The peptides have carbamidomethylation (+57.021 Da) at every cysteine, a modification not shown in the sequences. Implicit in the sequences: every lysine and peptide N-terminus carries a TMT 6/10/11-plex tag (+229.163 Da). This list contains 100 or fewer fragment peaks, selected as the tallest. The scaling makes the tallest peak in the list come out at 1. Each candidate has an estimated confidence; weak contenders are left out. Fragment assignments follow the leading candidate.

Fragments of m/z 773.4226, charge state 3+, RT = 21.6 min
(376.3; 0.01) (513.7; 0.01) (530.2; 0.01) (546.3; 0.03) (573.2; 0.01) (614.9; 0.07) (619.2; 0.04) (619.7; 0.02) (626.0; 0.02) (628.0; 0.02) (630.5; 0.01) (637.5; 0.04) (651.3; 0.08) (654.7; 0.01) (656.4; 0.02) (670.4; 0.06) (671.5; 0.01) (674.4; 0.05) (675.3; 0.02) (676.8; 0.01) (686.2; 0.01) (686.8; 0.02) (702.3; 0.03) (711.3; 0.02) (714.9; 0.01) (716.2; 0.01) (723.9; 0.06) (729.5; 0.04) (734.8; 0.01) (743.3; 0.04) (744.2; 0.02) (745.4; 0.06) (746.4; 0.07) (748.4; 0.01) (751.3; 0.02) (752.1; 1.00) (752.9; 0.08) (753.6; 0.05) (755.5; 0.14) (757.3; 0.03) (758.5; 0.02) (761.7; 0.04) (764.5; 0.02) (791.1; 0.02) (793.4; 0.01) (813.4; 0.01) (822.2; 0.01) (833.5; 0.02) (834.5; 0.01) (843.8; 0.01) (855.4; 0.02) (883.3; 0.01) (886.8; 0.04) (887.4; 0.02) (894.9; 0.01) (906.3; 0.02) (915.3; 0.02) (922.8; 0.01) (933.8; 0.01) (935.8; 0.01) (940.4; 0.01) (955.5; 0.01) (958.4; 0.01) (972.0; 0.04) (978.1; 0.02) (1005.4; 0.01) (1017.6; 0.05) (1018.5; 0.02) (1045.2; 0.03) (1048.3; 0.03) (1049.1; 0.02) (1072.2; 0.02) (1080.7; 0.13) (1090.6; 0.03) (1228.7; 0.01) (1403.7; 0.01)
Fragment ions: y3 546.3; y5 746.4; y6 833.5; y8 1017.6; b9++ 651.3; b11++ 743.3; b14++ 886.8; y5-NH3 729.5; y6 13C 834.5; y8 13C 1018.5
Rank 1: M[Oxidation]AERPEVQDALSAEGLK
ID confidence: 0.99
Could also be: none in contention
Formula: C93[13C]8H170N24[15N]2O33S | Precursor mass error: +4.6 ppm | Matched intensity: 13% | Bonds covered: 4 of 16 | Source protein: Glutathione S-transferase GstA (gstA, P0A9D3) | Species: Escherichia coli | Order not shown by the fragments: M1-D9, A10-L11, A13-E14, G15-K17

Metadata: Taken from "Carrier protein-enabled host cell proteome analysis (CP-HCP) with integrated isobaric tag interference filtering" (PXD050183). The analysed material came from Escherichia coli. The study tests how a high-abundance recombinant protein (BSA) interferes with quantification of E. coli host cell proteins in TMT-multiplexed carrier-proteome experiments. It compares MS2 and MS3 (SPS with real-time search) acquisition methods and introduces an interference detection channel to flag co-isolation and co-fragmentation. Proteins were digested with trypsin. MS2 spectra: CID, acquired on Orbitrap Fusion. Fragment m/z values are accurate only to about 0.5.